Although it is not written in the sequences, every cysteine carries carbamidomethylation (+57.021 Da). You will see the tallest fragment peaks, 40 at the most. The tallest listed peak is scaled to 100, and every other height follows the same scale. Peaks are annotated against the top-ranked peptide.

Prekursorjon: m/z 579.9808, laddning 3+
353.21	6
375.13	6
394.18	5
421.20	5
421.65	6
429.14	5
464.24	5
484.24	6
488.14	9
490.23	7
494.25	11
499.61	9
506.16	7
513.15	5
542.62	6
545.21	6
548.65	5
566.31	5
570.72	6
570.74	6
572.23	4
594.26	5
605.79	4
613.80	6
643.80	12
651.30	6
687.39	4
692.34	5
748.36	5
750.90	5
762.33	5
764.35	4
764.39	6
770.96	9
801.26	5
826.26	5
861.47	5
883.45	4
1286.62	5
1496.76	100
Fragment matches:
764.39  y6
1286.62  y12
643.80  y12^2+
1496.76  y14 +PI
ID: IKPIEGGHAAIYDTPR (0.60); else something else (0.40)
Precursor neutral mass: 1736.921 Da

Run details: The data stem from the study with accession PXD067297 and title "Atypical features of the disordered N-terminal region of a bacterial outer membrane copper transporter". Derived from Caulobacter vibrioides NA1000. Conditions of this sample: strain: NA1000; medium: PYE. Proteins were subjected to digestion with trypsin. The experiment used timsTOF Pro as its mass spectrometer.